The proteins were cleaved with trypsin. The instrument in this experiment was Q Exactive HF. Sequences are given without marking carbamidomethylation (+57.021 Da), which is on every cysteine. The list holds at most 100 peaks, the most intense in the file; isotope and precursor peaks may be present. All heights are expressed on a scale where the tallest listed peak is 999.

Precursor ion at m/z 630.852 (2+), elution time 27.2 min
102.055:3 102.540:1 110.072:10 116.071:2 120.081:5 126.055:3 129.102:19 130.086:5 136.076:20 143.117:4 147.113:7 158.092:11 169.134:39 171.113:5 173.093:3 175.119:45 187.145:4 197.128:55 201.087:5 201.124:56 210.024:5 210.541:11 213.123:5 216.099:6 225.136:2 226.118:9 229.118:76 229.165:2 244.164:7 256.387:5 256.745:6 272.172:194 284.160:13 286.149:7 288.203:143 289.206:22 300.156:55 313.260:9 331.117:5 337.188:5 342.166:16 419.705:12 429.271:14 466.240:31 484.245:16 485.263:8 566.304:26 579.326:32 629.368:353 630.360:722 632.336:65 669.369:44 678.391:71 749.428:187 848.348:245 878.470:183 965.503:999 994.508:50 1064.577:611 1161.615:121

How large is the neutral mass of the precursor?
M = (m/z − 1.00728) × 2 = 1259.689 Da.

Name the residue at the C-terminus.
It is arginine (R).

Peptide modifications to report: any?
No, there is none to report.

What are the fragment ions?
- y1, 175.12
- y3, 466.24
- y4, 579.33
- y5, 678.39
- y6, 749.43
- y7, 878.47
- y8, 965.50
- y9, 1064.58
- y10, 1161.62
- b2, 197.13
- y1-NH3, 158.09
- y2-NH3, 286.15
- a2, 169.13
- internal AV-CO, 143.12
- internal AV, 171.11
- internal EA-CO, 173.09
- internal EA, 201.09
- internal PVS, 284.16
- internal EAV, 300.16
- imm(E), 102.06
- imm(Y), 136.08

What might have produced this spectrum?
VPVSEAVLYQR
Match confidence: 0.99

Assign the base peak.
The signal at m/z 965.503 is annotated y8: the last 8 residues (SEAVLYQR), charge 1+.

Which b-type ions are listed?
b2.